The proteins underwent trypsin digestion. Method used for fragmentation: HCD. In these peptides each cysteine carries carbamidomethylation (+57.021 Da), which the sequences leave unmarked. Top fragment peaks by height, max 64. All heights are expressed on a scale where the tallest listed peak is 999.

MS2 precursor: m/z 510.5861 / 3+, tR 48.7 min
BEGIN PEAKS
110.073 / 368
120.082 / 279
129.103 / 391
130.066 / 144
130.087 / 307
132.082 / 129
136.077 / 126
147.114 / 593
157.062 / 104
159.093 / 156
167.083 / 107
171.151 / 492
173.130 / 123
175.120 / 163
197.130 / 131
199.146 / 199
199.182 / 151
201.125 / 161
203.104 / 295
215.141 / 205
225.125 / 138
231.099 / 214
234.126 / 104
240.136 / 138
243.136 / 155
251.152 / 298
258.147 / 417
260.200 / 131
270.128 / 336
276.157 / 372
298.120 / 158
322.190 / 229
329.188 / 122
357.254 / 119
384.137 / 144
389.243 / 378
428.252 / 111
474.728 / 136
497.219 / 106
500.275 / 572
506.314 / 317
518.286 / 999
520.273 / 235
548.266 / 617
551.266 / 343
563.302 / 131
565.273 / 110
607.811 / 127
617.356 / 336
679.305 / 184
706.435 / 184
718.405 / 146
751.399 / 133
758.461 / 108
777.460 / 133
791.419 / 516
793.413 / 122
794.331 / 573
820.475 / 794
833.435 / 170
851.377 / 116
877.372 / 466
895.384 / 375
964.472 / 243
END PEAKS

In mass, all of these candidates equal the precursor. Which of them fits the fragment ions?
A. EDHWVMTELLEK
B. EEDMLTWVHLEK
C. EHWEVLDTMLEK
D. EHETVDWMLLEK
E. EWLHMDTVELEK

Choose E, EWLHMDTVELEK. Match counts for b and y ions: 3 for A, 3 for B, 4 for C, 3 for D and 10 for E.

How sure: confident, 99%
Assignments:
- immonium H, 110.073
- y1-H2O, 129.103
- y1-NH3, 130.087
- y1, 147.114
- immonium W, 159.093
- int(TV-CO), 173.130
- int(TV), 201.125
- int(EL-CO), 215.141
- int(EL-H2O), 225.125
- int(EL), 243.136
- int(LH), 251.152
- y2-H2O, 258.147
- y2, 276.157
- b2-H2O, 298.120
- int(HMD), 384.137
- y3, 389.243
- int(LHMD), 497.219
- y4-H2O, 500.275
- y4, 518.286
- b4-H2O, 548.266
- y9^2+, 551.266
- y10^2+, 607.811
- y5, 617.356
- b5-H2O, 679.305
- y6, 718.405
- b6-H2O, 794.331
- y7, 833.435
- b7-H2O, 895.384
- y8, 964.472